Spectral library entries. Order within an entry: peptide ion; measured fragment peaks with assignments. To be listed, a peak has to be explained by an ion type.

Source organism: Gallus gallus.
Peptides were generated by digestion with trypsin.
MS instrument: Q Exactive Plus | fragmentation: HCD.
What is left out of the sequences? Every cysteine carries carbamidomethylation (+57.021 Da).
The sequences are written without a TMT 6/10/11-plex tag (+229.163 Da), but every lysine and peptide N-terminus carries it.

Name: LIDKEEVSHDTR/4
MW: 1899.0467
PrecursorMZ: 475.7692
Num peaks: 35
102.055 28 imm. E
110.072 49 imm. H
158.092 5 y1-NH3
175.119 22 y1
225.098 9 internal-SH
230.170 32 cleaved tag
253.092 10 internal-HD
259.140 7 y2-NH3
264.630 30 y4²⁺
276.166 100 y2
308.146 14 y5²⁺
315.260 5 a1
322.116 3 internal-SHD-H2O
340.123 4 internal-SHD
343.254 16 b1
391.193 26 y3
456.338 12 b2
464.815 47 b4²⁺
473.291 6 internal-DK
487.307 4 internal-KE
528.253 19 y4
529.335 72 b5²⁺
542.304 5 b10³⁺
571.362 19 b3
593.857 80 b6²⁺
597.271 8 y5-H2O
615.283 38 y5
643.392 19 b7²⁺
677.903 9 b8-H2O²⁺
686.907 10 b8²⁺
687.411 11 b8²⁺ M+1
714.353 8 y6
779.405 3 y11²⁺
843.394 4 y7
972.435 3 y8
How sure: confident, 99%

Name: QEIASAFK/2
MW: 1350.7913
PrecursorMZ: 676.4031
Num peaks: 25
120.081 7 imm. F
230.170 100 cleaved tag
330.233 15 a1
358.228 30 b1
376.275 32 y1
459.277 11 a2
487.270 52 b2
523.344 23 y2
572.360 7 a3
594.380 15 y3
600.355 25 b3
643.401 3 a4
667.393 7 parent-H2O²⁺
667.890 9 parent-NH3²⁺
671.393 20 b4
681.413 24 y4
740.415 4 b5-H2O
752.449 36 y5
758.421 15 b5
801.463 2 a6
811.446 7 b6-H2O
829.460 15 b6
865.534 18 y6
976.535 14 b7
994.570 23 y7
How sure: confident, 99%

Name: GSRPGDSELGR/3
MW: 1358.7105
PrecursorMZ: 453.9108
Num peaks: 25
112.087 34 imm. R-NH3
158.093 46 y1-NH3
175.119 100 y1
215.115 17 y2-NH3
230.171 50 cleaved tag
232.142 9 y2
265.667 28 b3²⁺
270.109 13 internal-PGD
328.200 9 y3-NH3
345.226 39 y3
374.226 14 b2
400.217 57 b6²⁺
415.706 11 y8²⁺
443.735 11 b7²⁺
447.911 9 parent-H2O³⁺
474.269 12 y4
508.255 58 b8²⁺
513.299 43 b3-NH3
561.300 63 y5
564.797 13 b9²⁺
593.303 26 b10²⁺
676.321 13 y6
715.348 19 y7-H2O
733.349 30 y7
830.399 45 y8
How sure: confident, 99%